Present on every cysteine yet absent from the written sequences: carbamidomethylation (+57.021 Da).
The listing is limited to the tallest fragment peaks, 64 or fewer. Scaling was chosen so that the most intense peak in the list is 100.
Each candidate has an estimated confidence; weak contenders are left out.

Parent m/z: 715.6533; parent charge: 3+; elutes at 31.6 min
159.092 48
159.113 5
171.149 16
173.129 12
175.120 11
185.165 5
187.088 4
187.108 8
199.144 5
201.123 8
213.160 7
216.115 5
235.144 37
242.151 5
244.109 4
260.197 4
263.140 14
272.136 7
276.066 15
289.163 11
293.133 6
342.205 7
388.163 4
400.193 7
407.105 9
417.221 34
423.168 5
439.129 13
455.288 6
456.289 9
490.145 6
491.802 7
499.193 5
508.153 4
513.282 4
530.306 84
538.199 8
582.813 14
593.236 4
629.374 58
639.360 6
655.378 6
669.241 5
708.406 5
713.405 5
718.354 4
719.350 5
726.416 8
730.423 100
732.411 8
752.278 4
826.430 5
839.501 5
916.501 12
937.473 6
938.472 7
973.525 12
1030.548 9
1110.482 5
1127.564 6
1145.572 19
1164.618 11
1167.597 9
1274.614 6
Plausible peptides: {"VYCDMTTEN[+0.9840]GGWTVIQNR": 0.99}
PTMs: deamidation on N9; Theoretical neutral mass: 2143.9303 Da; Precursor mass error: +3.6 ppm; Intensity explained: 75%; Bond coverage: 15 of 17; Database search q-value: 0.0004; Observed mass: 2143.938 Da; Residues whose order the peaks leave open: V1-Y2
Fragment assignments:
159.092  W immonium
173.129  TV-CO internal
175.120  y1
185.165  VI-CO internal
201.123  TV internal
213.160  VI internal
216.115  GW-CO internal
235.144  a2
242.151  IQ internal
244.109  GW internal
263.140  b2
272.136  y2-NH3
276.066  CD internal
289.163  y2
400.193  y3-NH3
407.105  CDM internal
417.221  y3
423.168  b3
439.129  YCD internal
508.153  CDMT internal
513.282  y4-NH3
530.306  y4
538.199  b4
629.374  y5
669.241  b5
730.423  y6
752.278  b6-H2O
916.501  y7
973.525  y8
1030.548  y9
1127.564  y10-H2O
1145.572  y10
1274.614  y11

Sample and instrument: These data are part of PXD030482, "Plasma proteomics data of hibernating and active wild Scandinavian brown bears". Species: Ursus arctos arctos. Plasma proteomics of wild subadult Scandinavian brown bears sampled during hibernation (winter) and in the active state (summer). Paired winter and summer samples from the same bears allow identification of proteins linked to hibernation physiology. Protease for the digest: trypsin. Instrument and fragmentation method: Q Exactive HF, HCD.